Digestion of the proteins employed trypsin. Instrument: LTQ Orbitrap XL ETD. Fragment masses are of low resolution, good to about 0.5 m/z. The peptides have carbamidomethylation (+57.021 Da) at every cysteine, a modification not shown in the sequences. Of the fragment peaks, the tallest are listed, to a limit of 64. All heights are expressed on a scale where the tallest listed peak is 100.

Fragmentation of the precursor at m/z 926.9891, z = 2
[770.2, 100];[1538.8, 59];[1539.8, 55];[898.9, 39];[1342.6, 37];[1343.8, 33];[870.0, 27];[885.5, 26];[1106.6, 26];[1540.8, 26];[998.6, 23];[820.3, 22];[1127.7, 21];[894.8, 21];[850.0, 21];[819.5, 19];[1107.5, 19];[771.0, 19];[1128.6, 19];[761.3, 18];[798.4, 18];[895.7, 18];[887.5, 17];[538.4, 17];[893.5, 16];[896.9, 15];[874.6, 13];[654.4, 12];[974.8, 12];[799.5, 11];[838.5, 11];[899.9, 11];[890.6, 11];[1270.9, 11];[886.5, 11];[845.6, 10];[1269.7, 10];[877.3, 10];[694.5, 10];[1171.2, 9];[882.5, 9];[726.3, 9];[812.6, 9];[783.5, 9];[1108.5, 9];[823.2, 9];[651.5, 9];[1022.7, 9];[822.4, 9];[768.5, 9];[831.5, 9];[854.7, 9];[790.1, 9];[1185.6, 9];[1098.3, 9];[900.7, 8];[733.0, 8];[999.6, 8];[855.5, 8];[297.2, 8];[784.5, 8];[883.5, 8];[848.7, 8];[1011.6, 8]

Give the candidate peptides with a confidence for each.
QSVPVSQELSFIYDLK (99%)

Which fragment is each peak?
538.4 is y4; 651.5 is y5; 798.4 is y6; 885.5 is y7; 998.6 is y8; 1127.7 is y9; 1342.6 is y11; 1538.8 is y13; 770.2 is y13^2; 819.5 is y14^2; 726.3 is b7; 297.2 is b3-H2O; 838.5 is b8-NH3; 1185.6 is b11-NH3; 799.5 is y6 isotope; 886.5 is y7 isotope; 999.6 is y8 isotope; 1128.6 is y9 isotope; 1343.8 is y11 isotope; 1539.8 is y13 isotope

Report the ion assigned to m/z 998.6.
The ion y8 gives the peak at m/z 998.6; it corresponds to the last 8 residues (LSFIYDLK), charge 1+.